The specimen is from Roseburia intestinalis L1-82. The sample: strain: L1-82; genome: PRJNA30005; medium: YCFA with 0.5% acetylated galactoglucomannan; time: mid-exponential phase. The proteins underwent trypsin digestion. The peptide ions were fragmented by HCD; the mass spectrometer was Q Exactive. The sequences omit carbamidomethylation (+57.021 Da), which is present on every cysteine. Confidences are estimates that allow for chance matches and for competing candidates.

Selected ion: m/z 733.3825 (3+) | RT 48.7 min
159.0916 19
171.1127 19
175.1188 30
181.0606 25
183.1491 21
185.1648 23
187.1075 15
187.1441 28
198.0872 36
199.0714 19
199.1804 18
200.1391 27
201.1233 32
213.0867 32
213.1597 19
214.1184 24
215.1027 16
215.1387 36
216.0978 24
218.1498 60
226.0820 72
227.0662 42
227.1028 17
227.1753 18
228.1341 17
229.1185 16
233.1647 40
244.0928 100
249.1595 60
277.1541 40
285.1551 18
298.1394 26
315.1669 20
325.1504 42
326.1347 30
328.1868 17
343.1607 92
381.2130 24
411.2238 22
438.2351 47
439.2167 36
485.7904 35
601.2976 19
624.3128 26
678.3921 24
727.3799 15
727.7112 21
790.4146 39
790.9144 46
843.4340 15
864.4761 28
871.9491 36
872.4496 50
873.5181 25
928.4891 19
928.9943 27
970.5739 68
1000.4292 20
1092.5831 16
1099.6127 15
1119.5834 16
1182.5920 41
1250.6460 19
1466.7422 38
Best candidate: QDVLYLGNLSSLRDWGYAK
Reliability: confident, 99%
Mods: none
Formula: C100H152N26O30
Calculated monoisotopic mass: 2197.1168 Da
Mass error: +4.0 ppm
Cleavages seen: 10 of 18
Source protein: GDP-mannose 4,6-dehydratase (gmd, C7G787)
Measured neutral mass: 2197.126 Da
Annotated peaks:
159.0916	imm. W
171.1127	internal LG
185.1648	internal VL-CO
187.1075	internal DV-CO
200.1391	y2-H2O
201.1233	y2-NH3
213.1597	internal VL
215.1027	internal DV
216.0978	a2
218.1498	y2
226.0820	b2-H2O
227.0662	b2-NH3
228.1341	internal NL
244.0928	b2
249.1595	internal LY-CO
277.1541	internal LY
285.1551	internal LGN
315.1669	a3
325.1504	b3-H2O
326.1347	b3-NH3
328.1868	internal DVL
343.1607	b3
381.2130	y3
438.2351	y4
439.2167	b4-NH3
601.2976	b5-H2O
624.3128	y5
727.3799	p-H2O(3+)
727.7112	p-NH3(3+)
790.4146	y14(2+)
790.9144	y14(2+)+i
871.9491	y15(2+)
872.4496	y15(2+)+i
928.4891	y16(2+)
928.9943	y16(2+)+i
1182.5920	y10
1466.7422	y13
Probable co-eluting peptide: LTGTDLWIINYR (2+, m/z 732.90): y1 175.1188, b2 215.1387, y5 678.3921, y6 864.4761, y8 1092.5831, y10 1250.6460